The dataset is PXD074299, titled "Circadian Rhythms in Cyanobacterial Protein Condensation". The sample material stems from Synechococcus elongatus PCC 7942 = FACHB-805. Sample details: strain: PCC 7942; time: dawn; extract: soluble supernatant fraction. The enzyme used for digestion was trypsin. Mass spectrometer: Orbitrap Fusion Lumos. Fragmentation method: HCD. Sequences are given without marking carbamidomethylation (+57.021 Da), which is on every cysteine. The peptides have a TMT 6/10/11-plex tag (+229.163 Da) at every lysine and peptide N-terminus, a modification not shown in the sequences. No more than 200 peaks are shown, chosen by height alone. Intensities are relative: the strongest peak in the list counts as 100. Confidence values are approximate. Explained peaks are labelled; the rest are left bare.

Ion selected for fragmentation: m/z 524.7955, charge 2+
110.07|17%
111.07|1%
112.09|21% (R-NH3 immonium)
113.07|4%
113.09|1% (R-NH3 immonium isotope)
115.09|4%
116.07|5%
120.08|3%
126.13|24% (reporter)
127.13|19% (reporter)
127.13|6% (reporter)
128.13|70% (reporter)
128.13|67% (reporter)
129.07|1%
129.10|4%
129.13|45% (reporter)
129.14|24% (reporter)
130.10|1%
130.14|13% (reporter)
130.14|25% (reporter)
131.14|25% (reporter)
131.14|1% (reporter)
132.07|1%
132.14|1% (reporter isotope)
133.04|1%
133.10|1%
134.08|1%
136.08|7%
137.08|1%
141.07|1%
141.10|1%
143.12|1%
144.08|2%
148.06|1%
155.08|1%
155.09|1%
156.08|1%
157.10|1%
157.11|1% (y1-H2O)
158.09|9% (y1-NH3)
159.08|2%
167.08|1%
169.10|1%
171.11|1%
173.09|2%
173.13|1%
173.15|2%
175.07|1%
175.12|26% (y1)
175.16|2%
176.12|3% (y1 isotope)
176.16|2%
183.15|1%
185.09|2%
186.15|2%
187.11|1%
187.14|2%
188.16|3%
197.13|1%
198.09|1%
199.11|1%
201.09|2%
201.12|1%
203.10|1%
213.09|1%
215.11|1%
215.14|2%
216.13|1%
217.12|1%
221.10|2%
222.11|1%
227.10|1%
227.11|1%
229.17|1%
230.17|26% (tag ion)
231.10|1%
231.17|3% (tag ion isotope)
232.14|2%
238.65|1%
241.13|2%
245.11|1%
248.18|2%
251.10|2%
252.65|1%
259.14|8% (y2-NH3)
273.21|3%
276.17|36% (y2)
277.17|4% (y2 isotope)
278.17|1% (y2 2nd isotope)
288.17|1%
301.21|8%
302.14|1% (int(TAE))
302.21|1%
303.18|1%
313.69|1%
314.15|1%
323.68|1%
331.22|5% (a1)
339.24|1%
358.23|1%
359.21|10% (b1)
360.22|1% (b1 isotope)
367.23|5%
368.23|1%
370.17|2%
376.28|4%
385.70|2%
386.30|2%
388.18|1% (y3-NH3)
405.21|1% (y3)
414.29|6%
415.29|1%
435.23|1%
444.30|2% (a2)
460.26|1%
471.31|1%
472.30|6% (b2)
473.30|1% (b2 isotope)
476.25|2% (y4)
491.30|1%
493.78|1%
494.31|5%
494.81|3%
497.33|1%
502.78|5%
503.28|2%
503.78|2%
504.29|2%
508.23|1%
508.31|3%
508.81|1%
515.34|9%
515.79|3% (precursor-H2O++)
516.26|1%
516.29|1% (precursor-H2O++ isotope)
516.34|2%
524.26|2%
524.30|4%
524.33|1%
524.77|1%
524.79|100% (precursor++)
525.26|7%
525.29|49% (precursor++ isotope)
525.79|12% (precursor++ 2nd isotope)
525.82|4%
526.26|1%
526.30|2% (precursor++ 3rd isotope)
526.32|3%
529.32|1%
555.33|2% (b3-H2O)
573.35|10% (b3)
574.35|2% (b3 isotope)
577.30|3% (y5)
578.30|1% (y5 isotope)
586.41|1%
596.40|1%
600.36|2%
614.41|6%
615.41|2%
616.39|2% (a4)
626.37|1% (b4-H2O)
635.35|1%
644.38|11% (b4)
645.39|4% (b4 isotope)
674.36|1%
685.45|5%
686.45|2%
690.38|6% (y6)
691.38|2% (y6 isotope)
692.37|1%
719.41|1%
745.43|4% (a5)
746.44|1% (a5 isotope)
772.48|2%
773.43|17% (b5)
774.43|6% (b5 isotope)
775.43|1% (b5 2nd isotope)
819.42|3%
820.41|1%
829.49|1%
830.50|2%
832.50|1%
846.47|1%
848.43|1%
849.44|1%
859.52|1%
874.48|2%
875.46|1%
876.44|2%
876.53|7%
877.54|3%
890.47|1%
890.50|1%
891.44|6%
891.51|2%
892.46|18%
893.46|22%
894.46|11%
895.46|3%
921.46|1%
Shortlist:
#1 ELTAETR | 99%
Chemical formula: C41[13C]4H78N11[15N]O16 | Error: +0.1 ppm | Matched intensity: 69% | Backbone bonds with an ion: 6 of 6 | Source protein: Photosystem II extrinsic protein V (psbV, Q31LM9) | Species: Synechococcus elongatus | Cleavage: one end was not made by the enzyme | Residues the ladder does not order: none